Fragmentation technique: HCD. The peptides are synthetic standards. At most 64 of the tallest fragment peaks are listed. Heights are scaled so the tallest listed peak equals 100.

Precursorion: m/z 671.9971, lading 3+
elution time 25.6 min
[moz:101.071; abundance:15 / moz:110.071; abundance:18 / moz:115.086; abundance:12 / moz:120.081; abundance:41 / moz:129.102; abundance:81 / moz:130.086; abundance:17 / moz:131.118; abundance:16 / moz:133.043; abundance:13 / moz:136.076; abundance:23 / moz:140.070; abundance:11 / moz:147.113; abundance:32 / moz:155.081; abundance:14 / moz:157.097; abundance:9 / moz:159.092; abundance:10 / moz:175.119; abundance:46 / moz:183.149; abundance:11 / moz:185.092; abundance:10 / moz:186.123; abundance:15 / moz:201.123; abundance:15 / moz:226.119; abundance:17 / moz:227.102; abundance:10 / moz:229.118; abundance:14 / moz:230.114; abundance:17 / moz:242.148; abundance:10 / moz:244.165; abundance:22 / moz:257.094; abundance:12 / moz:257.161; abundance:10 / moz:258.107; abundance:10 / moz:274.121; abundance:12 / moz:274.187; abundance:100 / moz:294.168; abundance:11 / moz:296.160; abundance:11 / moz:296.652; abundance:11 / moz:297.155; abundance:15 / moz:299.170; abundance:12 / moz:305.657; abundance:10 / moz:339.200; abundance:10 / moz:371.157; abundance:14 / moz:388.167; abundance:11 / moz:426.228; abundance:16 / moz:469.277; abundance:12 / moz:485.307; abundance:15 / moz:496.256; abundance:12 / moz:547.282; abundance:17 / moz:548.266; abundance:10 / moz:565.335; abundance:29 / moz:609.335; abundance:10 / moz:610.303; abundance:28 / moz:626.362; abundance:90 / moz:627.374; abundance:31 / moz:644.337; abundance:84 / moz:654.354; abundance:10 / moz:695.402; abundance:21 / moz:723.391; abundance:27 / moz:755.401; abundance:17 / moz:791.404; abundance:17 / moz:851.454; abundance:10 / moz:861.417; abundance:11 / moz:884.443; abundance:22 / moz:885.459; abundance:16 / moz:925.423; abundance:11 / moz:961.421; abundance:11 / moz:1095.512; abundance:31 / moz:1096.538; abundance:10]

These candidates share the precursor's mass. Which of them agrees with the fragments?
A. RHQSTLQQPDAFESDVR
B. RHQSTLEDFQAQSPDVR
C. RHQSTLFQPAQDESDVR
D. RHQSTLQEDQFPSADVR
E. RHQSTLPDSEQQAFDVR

Answer: D

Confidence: very high
Peaks accounted for: y(2) 274.187; y(6) 644.337; y(1) 175.119; Imm-F 120.081; b(9) 1095.512; b(5) 610.303; b(6) 723.391; Imm-H 110.071; y(7) 791.404; y(5) 547.282; b(7)(2+) 426.228; Imm-Q 101.071; internal-PSAD 371.157; b(5)-H2O(2+) 296.652; b(2) 294.168; b(7) 851.454; b(5)(2+) 305.657; b(9)(2+) 548.266; y(2)-NH3 257.161